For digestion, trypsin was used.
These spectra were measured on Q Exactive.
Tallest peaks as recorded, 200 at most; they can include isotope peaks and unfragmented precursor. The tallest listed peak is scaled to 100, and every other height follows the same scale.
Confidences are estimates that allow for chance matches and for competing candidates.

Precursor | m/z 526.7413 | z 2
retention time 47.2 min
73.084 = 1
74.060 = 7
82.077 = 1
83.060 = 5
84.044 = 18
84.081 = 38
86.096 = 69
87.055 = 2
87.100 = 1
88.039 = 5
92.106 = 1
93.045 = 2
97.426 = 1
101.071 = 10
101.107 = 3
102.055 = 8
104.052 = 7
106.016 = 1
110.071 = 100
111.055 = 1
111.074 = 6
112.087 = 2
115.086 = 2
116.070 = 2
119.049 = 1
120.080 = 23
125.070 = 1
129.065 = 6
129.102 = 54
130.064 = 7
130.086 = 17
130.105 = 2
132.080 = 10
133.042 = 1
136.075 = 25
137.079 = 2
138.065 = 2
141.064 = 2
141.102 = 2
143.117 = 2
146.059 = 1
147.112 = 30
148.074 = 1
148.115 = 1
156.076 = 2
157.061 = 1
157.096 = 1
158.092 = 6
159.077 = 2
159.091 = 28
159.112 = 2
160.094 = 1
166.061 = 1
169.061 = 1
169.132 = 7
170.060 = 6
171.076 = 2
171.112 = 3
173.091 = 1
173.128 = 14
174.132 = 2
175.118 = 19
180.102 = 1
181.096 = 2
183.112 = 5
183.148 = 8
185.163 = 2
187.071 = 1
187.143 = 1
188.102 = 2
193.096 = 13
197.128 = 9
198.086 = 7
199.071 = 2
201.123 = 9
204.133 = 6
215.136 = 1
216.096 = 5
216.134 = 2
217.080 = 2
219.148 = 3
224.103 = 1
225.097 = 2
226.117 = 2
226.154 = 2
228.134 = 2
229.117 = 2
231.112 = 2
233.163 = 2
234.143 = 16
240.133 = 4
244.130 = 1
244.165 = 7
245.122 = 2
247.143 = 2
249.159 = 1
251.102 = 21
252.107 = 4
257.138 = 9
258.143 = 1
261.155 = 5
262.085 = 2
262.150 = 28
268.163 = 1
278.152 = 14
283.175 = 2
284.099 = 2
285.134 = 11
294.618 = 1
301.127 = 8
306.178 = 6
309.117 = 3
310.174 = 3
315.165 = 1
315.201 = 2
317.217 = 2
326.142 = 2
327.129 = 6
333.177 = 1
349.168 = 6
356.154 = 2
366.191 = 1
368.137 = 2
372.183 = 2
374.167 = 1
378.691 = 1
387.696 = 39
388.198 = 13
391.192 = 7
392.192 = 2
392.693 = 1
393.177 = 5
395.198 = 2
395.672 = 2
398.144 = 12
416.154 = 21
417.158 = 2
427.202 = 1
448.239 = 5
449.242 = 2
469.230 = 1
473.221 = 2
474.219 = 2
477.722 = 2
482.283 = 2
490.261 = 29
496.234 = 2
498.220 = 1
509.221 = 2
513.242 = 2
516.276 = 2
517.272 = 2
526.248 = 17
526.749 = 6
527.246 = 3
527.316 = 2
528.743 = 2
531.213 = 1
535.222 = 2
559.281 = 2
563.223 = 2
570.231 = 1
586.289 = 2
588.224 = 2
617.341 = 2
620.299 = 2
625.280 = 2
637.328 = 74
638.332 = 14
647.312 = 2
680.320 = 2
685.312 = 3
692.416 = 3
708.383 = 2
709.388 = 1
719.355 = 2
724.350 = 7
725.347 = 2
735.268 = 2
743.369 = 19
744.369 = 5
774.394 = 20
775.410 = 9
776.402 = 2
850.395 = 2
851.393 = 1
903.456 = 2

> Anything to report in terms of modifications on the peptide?
No, none.

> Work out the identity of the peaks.
175.118 (y1), 262.150 (y2), 391.192 (y3), 490.261 (y4), 637.328 (y5), 387.696 (y6(2+)), 469.230 (y7(2+)), 416.154 (b3), 563.223 (b4), 158.092 (y1-NH3), 245.122 (y2-NH3), 374.167 (y3-NH3), 620.299 (y5-NH3), 378.691 (y6-H2O(2+)), 398.144 (b3-H2O), 88.039 (a1), 251.102 (a2), 199.071 (int(ES-H2O)), 201.123 (int(VE-CO)), 217.080 (int(ES)), 219.148 (int(FV-CO)), 229.117 (int(VE)), 247.143 (int(FV)), 257.138 (int(HF-CO)), 285.134 (int(HF)), 301.127 (int(YH)), 513.242 (int(HFVE)), 84.044 (imm E-H2O), 102.055 (imm E), 110.071 (imm H), 112.087 (imm R-NH3), 120.080 (imm F), 136.075 (imm Y), 111.074 (imm H iso1), 137.079 (imm Y iso1), 252.107 (a2 iso1), 258.143 (int(HF-CO) iso1), 388.198 (y6(2+) iso1), 392.192 (y3 iso1), 417.158 (b3 iso1), 638.332 (y5 iso1)

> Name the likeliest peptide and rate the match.
1. DYHFVESR, 99%

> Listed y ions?
y1, y2, y3, y4, y5, y6 and y7.

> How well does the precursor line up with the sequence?
By calculation the m/z is 526.7434, which means an error of -4.0 ppm.